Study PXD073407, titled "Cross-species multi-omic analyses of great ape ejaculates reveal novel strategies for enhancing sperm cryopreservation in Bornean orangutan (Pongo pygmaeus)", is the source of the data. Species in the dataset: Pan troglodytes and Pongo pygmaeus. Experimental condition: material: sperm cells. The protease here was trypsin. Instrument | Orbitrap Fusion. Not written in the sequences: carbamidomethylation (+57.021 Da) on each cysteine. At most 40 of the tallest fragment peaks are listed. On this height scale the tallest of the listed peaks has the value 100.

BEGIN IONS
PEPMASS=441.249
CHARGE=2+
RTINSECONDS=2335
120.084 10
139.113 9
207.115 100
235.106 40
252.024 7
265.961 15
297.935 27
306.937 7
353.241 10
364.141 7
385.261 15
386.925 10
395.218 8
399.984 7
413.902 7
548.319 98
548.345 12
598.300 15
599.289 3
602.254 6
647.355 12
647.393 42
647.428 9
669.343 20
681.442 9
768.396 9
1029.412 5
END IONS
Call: SFVYLPR, highly likely
Modified residues: none | Calculated mass: 880.4807 Da | Measured neutral mass: 880.483 Da | Cleavage: one end was not made by the enzyme | Residues the ladder does not order: S1-F2, L5-R7
Peaks accounted for: 207.115 a2 | 548.319 y4 | 647.393 y5 | 235.106 b2 | 385.261 y3